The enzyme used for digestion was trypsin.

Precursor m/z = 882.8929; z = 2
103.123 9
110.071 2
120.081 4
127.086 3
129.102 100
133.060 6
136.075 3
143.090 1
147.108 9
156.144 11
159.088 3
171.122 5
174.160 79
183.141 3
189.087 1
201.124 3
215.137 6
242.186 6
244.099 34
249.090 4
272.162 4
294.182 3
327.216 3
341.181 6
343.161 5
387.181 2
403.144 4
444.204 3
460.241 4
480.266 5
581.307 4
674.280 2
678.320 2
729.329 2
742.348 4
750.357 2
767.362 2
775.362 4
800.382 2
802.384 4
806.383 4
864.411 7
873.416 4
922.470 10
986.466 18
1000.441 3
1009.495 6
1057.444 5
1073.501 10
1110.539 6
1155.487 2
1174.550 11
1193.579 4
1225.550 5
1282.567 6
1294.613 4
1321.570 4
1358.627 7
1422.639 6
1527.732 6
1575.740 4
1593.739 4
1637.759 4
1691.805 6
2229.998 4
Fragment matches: y6+ 742.348; y8+ +PF 986.466; y9+ +S 1073.501; y10+ +T 1174.550; y11+ +M[Oxidation] 1321.570; y12+ +T 1422.639; b3+ +DQV 343.161; b4+ +T 444.204; y1-H2O+ 129.102; y8-CH4SO+ 922.470; y9-CH4SO+ 1009.495; y12-CH4SO+ 1358.627; b6-H2O+ 674.280; imm(F) 120.081; imm(Y) 136.075
Interpretation: DQVTM[Oxidation]TSPFM[Oxidation]DAYVK
Reliability: 90%
Intensity explained: 38%; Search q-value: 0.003; Residues the ladder does not order: D1-V3, P8-F9, M10-K15